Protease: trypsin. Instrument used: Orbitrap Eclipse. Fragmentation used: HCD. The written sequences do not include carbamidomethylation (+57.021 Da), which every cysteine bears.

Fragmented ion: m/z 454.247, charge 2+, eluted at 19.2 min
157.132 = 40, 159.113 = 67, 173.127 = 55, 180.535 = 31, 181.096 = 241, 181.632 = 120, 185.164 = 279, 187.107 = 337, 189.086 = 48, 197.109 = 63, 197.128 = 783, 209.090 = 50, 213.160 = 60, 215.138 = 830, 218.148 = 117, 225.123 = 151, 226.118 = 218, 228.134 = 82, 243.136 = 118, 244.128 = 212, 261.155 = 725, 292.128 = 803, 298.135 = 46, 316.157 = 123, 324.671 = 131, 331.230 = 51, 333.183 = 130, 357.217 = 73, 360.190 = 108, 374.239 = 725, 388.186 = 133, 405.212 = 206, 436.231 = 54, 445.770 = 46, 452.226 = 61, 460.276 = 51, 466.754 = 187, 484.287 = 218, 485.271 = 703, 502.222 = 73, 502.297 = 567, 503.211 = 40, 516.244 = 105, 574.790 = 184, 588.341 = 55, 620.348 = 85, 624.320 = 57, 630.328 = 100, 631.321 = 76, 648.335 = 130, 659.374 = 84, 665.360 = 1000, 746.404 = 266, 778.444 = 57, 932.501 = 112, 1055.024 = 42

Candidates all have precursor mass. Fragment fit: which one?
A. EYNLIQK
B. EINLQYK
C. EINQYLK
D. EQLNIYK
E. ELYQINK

E.

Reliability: very strong
Assigned peaks: a2+ 215.14 | b2-H2O+ 225.12 | internal IN 228.13 | b2+ 243.14 | y2-NH3+ 244.13 | y2+ 261.16 | internal YQ 292.13 | y5-NH3++ 324.67 | y5++ 333.18 | y3+ 374.24 | b3-H2O+ 388.19 | internal LYQ 405.21 | y4-H2O+ 484.29 | y4-NH3+ 485.27 | y4+ 502.30 | b4-H2O+ 516.24 | y5-NH3+ 648.34 | y5+ 665.36 | y6+ 778.44